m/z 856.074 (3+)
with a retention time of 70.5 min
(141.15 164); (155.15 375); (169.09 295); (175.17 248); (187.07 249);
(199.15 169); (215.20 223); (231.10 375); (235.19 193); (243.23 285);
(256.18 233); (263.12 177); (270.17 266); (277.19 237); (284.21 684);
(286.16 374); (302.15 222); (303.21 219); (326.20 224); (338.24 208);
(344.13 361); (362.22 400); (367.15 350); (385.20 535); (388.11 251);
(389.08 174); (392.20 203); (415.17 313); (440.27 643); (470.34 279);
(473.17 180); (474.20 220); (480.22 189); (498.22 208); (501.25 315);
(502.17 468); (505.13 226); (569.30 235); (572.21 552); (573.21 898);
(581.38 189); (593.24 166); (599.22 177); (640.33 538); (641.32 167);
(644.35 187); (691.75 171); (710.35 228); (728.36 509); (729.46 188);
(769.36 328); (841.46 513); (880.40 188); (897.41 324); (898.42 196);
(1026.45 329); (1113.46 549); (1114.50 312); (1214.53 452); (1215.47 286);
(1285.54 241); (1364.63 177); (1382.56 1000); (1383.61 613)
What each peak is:
y1	175.17
y2	303.21
y3	440.27
y4	569.30
y5	640.33
y6	769.36
y7	897.41
y8	1026.45
y9	1113.46
y10	1214.53
y11	1285.54
y12	1382.56
y12++	691.75
b2	155.15
b3	284.21
b4	385.20
b5	498.22
b6	599.22
b7	728.36
b8	841.46
b11++	593.24
y2-NH3	286.16
y7-NH3	880.40
y12-H2O	1364.63
b4-H2O	367.15
b5-H2O	480.22
b6-H2O	581.38
b7-H2O	710.35
a3	256.18
b7 iso1	729.46
y7 iso1	898.42
y9 iso1	1114.50
y10 iso1	1215.47
y12 iso1	1383.61
Peptide matches:
#1 PGETLTEILETPATSEQEAEHQR, 90%
Modifications: none; Theoretical neutral mass: 2565.2195 Da; Explained intensity: 59%; Bond coverage: 19 of 22; Protein: Ras GTPase-activating-like protein IQGAP1 (IQGAP1, P46940); Neutral mass: 2565.200 Da; Specificity: one end was not made by the enzyme

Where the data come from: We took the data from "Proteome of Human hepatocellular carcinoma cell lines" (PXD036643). The sample was obtained from Homo sapiens. Experimental condition: run type: fraction series; strain: HCCLM3; material: cultured cells; health: hepatocellular carcinoma; medium: DMEM with 10% fetal bovine serum; extract: whole-cell lysate tryptic peptides, high-pH reversed-phase fractionated; fraction: 3. The peptides come from proteins digested with trypsin. Setup: Q Exactive HF, HCD. The fragment scans are low resolution (about ±0.5 m/z).